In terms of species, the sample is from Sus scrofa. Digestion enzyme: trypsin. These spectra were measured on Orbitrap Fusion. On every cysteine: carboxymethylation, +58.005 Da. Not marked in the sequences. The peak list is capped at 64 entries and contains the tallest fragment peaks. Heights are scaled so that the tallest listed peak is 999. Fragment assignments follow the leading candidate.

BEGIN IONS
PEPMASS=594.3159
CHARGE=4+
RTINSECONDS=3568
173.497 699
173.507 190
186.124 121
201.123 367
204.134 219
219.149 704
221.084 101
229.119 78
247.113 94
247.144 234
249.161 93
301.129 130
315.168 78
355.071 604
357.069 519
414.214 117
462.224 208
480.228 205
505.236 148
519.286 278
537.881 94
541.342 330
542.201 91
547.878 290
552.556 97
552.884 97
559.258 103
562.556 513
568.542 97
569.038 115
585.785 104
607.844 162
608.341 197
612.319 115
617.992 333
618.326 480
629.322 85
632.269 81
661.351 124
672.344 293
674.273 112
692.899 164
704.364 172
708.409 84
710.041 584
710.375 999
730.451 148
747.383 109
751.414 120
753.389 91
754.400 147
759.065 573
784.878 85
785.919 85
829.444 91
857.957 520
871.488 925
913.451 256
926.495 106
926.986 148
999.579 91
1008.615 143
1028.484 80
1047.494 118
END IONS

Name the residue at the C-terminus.
The residue is lysine (K).

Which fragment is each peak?
m/z 204.134: y(2) +GK
m/z 871.488: y(8)
m/z 999.579: y(9) +K
m/z 607.844: y(11) 2+ +NT
m/z 692.899: y(13) 2+ +GI
m/z 785.919: y(15) 2+ +AN[Deamidated]
m/z 829.444: y(16) 2+ +S
m/z 857.957: y(17) 2+ +G
m/z 926.495: y(18) 2+ +H
m/z 617.992: y(18) 3+
m/z 672.344: y(19) 3+ +Y
m/z 710.041: y(20) 3+ +I
m/z 759.065: y(21) 3+ +F
m/z 247.144: b(2) +VF
m/z 1047.494: b(10)
m/z 186.124: y(2)-H2O
m/z 315.168: y(3)-H2O
m/z 219.149: a(2)
m/z 414.214: internal-IYH
m/z 608.341: y(11) 2+ iso1
m/z 618.326: y(18) 3+ iso1
m/z 710.375: y(20) 3+ iso1

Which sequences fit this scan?
VFIYHGSAN[Deamidated]GINTKPTQVLEGK
Conf.: good

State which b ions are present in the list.
b2 and b10.

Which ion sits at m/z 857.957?
m/z 857.957 is identified as y(17) 2+, representing the last 17 residues (GSANGINTKPTQVLEGK), charge 2+.

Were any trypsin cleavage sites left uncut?
Zero.